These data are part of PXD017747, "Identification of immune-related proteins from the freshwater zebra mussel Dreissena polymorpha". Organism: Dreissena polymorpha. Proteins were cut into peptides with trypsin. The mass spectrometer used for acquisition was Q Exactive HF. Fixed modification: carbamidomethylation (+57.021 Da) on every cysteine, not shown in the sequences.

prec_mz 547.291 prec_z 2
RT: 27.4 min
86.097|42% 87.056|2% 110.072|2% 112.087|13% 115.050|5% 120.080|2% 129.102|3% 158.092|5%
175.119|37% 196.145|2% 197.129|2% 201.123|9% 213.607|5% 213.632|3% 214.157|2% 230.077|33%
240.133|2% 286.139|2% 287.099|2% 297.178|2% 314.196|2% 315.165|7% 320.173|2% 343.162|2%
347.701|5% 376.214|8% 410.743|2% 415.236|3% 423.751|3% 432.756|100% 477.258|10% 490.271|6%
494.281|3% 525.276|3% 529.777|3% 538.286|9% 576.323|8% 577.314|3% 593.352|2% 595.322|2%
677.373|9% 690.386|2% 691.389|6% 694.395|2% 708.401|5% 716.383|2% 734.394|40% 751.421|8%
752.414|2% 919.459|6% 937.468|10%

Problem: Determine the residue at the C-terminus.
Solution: Arginine, R.

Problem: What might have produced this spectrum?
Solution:
- GGDLGTVYRR | almost certain, 99%

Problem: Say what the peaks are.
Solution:
86.097  immonium L/I
87.056  a2+
112.087  immonium R-NH3
115.050  b2+
158.092  y1-NH3+
175.119  y1+
201.123  internal-TV
230.077  b3+
286.139  internal-GDL
314.196  y2-NH3+
315.165  a4+
320.173  internal-YR
343.162  b4+
347.701  y5++
376.214  y6++
423.751  y7-H2O++
432.756  y7++
477.258  y3-NH3+
490.271  y8++
494.281  y3+
538.286  parent-H2O++
576.323  y4-NH3+
593.352  y4+
677.373  y5-NH3+
694.395  y5+
734.394  y6-NH3+
751.421  y6+
919.459  b9+

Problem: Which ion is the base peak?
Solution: The ion at m/z 432.756 is y7++, corresponding to the last 7 residues (LGTVYRR), charge 2+.

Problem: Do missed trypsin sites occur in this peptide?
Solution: Yes, 1; the enzyme did not cut after R9.